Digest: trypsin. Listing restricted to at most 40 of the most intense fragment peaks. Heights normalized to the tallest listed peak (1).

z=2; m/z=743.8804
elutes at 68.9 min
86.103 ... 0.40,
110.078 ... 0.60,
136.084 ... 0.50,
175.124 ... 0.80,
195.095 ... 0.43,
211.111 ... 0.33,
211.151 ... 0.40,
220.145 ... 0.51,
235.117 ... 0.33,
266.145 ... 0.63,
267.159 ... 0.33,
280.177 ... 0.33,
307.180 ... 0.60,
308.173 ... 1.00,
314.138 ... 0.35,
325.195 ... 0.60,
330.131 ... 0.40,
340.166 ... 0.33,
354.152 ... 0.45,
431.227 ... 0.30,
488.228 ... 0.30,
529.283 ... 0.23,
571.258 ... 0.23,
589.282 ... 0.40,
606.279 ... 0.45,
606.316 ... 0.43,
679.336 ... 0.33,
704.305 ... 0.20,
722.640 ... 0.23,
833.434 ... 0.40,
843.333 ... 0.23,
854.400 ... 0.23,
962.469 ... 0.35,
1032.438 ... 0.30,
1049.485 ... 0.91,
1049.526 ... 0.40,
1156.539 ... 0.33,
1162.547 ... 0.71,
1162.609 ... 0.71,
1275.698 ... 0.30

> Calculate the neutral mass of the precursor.
The m/z less the proton mass (1.00728), all multiplied by 2, is 1485.746 Da.

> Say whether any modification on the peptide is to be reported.
Yes, the peptide carries carbamidomethylation on C12.

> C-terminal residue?
Arginine, symbol R.

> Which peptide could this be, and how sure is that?
NPILSENITGLC[Carbamidomethyl]R - 0.99

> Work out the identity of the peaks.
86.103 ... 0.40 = ?,
110.078 ... 0.60 = ?,
136.084 ... 0.50 = ?,
175.124 ... 0.80 = y1,
195.095 ... 0.43 = ?,
211.111 ... 0.33 = ?,
211.151 ... 0.40 = ?,
220.145 ... 0.51 = ?,
235.117 ... 0.33 = ?,
266.145 ... 0.63 = ?,
267.159 ... 0.33 = ?,
280.177 ... 0.33 = ?,
307.180 ... 0.60 = b3-H2O,
308.173 ... 1.00 = b3-NH3,
314.138 ... 0.35 = ?,
325.195 ... 0.60 = b3,
330.131 ... 0.40 = ?,
340.166 ... 0.33 = ?,
354.152 ... 0.45 = ?,
431.227 ... 0.30 = y3-NH3,
488.228 ... 0.30 = y4-NH3,
529.283 ... 0.23 = ?,
571.258 ... 0.23 = ?,
589.282 ... 0.40 = y5-NH3,
606.279 ... 0.45 = ?,
606.316 ... 0.43 = y5,
679.336 ... 0.33 = ?,
704.305 ... 0.20 = ?,
722.640 ... 0.23 = ?,
833.434 ... 0.40 = y7,
843.333 ... 0.23 = ?,
854.400 ... 0.23 = ?,
962.469 ... 0.35 = y8,
1032.438 ... 0.30 = ?,
1049.485 ... 0.91 = y9,
1049.526 ... 0.40 = ?,
1156.539 ... 0.33 = ?,
1162.547 ... 0.71 = ?,
1162.609 ... 0.71 = y10,
1275.698 ... 0.30 = y11

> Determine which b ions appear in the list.
b3.

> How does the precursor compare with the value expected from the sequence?
The calculated m/z comes out at 743.8878, for an error of -9.9 ppm.

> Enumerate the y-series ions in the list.
y1, y5, y7, y8, y9, y10 and y11.